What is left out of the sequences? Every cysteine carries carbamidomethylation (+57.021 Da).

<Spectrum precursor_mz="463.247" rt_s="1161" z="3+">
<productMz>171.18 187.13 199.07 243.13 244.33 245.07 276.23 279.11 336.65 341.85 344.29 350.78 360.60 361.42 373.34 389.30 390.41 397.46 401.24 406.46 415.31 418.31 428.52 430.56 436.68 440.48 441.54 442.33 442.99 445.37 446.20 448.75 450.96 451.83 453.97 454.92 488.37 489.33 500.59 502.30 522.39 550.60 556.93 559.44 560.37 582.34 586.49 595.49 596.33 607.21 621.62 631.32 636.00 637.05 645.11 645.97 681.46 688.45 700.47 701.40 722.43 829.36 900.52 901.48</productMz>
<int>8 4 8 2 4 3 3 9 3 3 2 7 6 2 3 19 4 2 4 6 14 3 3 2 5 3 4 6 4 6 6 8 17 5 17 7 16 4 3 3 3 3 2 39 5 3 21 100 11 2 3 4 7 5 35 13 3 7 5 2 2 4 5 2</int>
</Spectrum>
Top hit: VVKEDEEAVLEK
Estimated probability: 0.99
Other contenders: none
Molecular formula: C60H102N14O23; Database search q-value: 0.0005; Source protein: Swarming motility protein SwrD (swrD, C0H412); Organism: Bacillus subtilis; Specificity: one end was not made by the enzyme; Residues the ladder does not order: K3-E6, E11-K12
Fragment annotation: a2 at 171.18, b2 at 199.07, y2 at 276.23, b6++ at 350.78, y3 at 389.30, y3 isotope at 390.41, b7++ at 415.31, b8++ at 450.96, y4 at 488.37, y4 isotope at 489.33, b10++ at 556.93, y5 at 559.44, y5 isotope at 560.37, y10-H2O++ at 586.49, y10++ at 595.49, y11++ at 645.11, y6 at 688.45, b6 at 700.47, b6 isotope at 701.40, b7 at 829.36, b8 at 900.52, b8 isotope at 901.48

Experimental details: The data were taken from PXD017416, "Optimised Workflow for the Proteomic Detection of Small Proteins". Species: Bacillus subtilis subsp. subtilis str. 168. Experimental condition: strain: 168 trp+; material: cells (intracellular proteins); extract: Lys-C digest; method: LTQ Orbitrap Elite, CID. For these spectra the fragmentation method was CID. Fragment tolerance: 0.5 m/z.